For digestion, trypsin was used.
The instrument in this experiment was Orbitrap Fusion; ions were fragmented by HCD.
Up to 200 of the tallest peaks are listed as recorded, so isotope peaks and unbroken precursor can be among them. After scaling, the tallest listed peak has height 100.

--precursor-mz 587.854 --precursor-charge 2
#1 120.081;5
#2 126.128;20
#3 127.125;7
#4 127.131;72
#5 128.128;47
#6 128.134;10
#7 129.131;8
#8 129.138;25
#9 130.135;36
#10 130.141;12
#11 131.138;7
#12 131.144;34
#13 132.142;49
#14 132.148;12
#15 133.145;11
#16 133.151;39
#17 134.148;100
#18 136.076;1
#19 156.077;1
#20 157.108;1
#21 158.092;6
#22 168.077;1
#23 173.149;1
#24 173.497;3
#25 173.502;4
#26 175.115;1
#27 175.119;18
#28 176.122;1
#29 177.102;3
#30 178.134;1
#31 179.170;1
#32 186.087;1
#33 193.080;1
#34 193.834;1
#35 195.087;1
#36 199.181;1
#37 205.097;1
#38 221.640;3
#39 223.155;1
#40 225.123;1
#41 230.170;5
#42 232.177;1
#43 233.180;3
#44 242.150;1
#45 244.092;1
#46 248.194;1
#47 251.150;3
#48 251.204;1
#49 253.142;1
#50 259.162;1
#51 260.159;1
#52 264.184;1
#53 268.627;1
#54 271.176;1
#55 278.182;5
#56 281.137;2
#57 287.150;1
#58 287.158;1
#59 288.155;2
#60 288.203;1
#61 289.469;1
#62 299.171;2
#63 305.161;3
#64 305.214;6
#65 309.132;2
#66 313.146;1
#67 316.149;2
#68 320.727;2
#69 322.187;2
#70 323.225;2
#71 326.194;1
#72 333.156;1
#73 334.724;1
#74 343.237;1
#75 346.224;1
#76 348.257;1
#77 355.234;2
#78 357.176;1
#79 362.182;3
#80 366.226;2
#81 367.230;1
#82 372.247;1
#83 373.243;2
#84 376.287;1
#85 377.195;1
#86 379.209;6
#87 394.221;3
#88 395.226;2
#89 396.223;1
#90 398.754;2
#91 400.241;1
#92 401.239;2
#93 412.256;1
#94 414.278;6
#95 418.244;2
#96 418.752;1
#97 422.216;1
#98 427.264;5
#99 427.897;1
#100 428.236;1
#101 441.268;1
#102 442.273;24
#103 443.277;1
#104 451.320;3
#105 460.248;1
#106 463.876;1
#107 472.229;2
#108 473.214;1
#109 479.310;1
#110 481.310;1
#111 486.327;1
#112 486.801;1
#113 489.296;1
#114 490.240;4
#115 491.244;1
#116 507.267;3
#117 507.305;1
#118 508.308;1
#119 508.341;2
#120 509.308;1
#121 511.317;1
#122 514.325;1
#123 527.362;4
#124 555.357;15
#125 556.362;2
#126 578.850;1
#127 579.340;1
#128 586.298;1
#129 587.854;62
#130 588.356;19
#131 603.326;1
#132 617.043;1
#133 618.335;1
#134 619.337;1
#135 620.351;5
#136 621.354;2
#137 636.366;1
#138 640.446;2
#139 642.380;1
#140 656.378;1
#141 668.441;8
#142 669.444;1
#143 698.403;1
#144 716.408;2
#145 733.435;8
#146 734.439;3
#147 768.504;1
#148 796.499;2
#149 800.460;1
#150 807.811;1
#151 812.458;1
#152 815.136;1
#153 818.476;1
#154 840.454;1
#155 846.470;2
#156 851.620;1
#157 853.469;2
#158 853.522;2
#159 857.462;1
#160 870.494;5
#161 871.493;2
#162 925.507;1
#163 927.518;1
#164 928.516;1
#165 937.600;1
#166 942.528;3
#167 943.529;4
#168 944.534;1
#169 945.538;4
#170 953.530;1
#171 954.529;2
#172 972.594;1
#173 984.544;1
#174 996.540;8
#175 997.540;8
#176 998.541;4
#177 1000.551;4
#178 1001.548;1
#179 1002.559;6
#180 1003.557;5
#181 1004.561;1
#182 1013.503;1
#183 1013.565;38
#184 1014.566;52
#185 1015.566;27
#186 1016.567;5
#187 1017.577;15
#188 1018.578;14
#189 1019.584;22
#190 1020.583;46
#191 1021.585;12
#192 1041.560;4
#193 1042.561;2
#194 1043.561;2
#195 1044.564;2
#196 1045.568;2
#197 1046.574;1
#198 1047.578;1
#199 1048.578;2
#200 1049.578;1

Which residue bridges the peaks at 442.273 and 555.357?
Measured gap 113.084 versus residue mass 113.084: a match to leucine or isoleucine (L/I).

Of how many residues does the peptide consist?
It contains 7 residues.

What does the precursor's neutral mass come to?
Taking the proton mass 1.00728 off the m/z and then multiplying by 2 gives 1173.693 Da.

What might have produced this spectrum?
(tmtpro)-HLLQGFR [0.99]

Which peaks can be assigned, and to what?
134.148: tag reporter, 127.131: tag reporter, 587.854: precursor^2, 132.142: tag reporter, 128.128: tag reporter, 133.151: tag reporter, 130.135: tag reporter, 131.144: tag reporter, 129.138: tag reporter, 442.273: b1, 126.128: tag reporter, 588.356: precursor^2 isotope, 175.119: y1, 555.357: b2, 130.141: tag reporter, 132.148: tag reporter, 133.145: tag reporter, 128.134: tag reporter, 668.441: b3, 129.131: tag reporter, 733.435: y6, 127.125: tag reporter, 131.138: tag reporter, 305.214: intact tag, 158.092: y1-NH3, 414.278: a1, 379.209: y3, 620.351: y5, 120.081: immonium F, 427.264: b5^2, 490.240: y4-NH3, 527.362: a2, 362.182: y3-NH3, 305.161: y2-NH3, 507.267: y4, 734.439: y6 isotope, 322.187: y2, 796.499: b4, 398.754: b4^2, 556.362: b2 isotope, 640.446: a3, 299.171: int LQG, 355.234: int LLQ, 853.522: b5, 621.354: y5 isotope, 716.408: y6-NH3, 603.326: y5-NH3, 443.277: b1 isotope, 669.444: b3 isotope, 333.156: int QGF, 768.504: a4, 579.340: precursor-NH3^2, 418.752: b5-NH3^2, 578.850: precursor-H2O^2, 412.256: int LLQG, 491.244: y4-NH3 isotope, 157.108: y1-H2O, 176.122: y1 isotope

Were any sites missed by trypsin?
Zero missed sites.

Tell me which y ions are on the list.
y1, y2, y3, y4, y5 and y6.

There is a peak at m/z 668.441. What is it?
m/z 668.441 corresponds to b3, i.e. the first 3 residues (HLL), charge 1+.